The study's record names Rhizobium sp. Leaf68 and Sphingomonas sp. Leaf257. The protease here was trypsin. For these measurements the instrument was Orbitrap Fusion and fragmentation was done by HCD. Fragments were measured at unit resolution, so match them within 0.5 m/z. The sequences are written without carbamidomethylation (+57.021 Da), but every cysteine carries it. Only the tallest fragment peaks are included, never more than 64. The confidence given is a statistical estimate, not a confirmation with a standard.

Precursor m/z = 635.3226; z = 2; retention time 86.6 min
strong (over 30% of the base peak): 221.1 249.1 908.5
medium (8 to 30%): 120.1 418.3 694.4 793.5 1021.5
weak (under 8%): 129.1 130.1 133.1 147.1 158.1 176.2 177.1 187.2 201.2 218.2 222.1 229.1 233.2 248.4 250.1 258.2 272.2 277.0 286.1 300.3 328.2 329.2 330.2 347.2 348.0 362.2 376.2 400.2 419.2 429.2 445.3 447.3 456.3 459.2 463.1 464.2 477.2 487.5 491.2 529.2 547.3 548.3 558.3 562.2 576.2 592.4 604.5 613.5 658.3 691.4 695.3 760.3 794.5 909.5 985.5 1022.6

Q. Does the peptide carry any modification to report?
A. No, nothing to report.

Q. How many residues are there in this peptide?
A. The peptide has 11 residues.

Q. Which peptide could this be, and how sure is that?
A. TFIDVFEAEAK (secure, 99%)

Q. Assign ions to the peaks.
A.
147.1,y1 +K
218.2,y2 +A
347.2,y3 +E
418.3,y4 +A
547.3,y5 +E
694.4,y6 +F
793.5,y7 +V
908.5,y8 +D
1021.5,y9 +I
249.1,b2 +TF
362.2,b3 +I
477.2,b4 +D
130.1,y1-17
558.3,b5-18
221.1,a2
120.1,imm. F
419.2,y4+i
548.3,y5+i
794.5,y7+i
909.5,y8+i
1022.6,y9+i

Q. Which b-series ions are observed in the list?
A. b2, b3 and b4.

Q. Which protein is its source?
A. GMP synthase [glutamine-hydrolyzing] (guaA, A0A7Y7US27, Sphingomonas sanguinis), residues 306 to 316.